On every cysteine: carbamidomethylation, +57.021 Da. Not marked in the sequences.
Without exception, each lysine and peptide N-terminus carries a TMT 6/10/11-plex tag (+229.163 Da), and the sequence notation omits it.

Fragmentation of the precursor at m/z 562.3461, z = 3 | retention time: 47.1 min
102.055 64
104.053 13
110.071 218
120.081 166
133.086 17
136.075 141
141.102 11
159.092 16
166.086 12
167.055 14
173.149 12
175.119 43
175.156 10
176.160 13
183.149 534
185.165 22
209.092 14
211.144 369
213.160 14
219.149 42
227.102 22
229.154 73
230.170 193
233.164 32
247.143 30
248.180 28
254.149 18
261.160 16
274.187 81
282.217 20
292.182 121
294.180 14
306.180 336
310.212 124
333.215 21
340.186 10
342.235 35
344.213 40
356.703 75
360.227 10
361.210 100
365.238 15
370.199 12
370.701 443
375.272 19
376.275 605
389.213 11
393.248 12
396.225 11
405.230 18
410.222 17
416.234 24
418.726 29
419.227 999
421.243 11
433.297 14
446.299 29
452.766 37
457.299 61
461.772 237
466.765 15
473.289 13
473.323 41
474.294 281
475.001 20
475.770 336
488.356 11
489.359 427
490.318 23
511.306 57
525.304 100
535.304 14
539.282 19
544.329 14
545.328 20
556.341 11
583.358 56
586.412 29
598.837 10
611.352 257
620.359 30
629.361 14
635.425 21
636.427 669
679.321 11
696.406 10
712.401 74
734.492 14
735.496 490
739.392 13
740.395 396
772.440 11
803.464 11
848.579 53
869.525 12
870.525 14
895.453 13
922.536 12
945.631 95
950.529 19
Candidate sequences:
1) MLHEPIVFLK, firm
Elemental formula: C75[13C]8H135N15[15N]2O17S
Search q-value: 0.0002
Organism: Oceanidesulfovibrio marinus
Measured neutral mass: 1684.016 Da
Matched peaks: y1 (376.275), y2 (489.359), y3 (636.427), y4 (735.496), y5 (848.579), y6 (945.631), y6++ (473.323), b1 (361.210), b2 (474.294), b3 (611.352), b3++ (306.180), b4 (740.395), b4++ (370.701), b5++ (419.227), b6 (950.529), b6++ (475.770), b7++ (525.304), b8++ (598.837), b5-H2O++ (410.222), b6-H2O++ (466.765), a1 (333.215), a2 (446.299), a3 (583.358), a4 (712.401), a6 (922.536), prec-H2O+++ (556.341), internal PI-CO (183.149), internal IV-CO (185.165), internal EP-H2O (209.092), internal PI (211.144), internal IV (213.160), internal VF-CO (219.149), internal EP (227.102), internal FL-CO (233.164), internal VF (247.143), internal FL (261.160), internal PIV (310.212), internal EPI (340.186), internal IVF (360.227), imm E (102.055), imm M (104.053), imm H (110.071), imm F (120.081), intact tag (230.170)

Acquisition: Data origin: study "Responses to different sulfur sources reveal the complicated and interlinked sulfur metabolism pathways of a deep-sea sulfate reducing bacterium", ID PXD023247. Taxonomy: Oceanidesulfovibrio marinus. The sample: run type: fraction series; strain: CS1; material: cells. The sample was digested using trypsin. Acquisition details: instrument Q Exactive Plus, fragmentation HCD.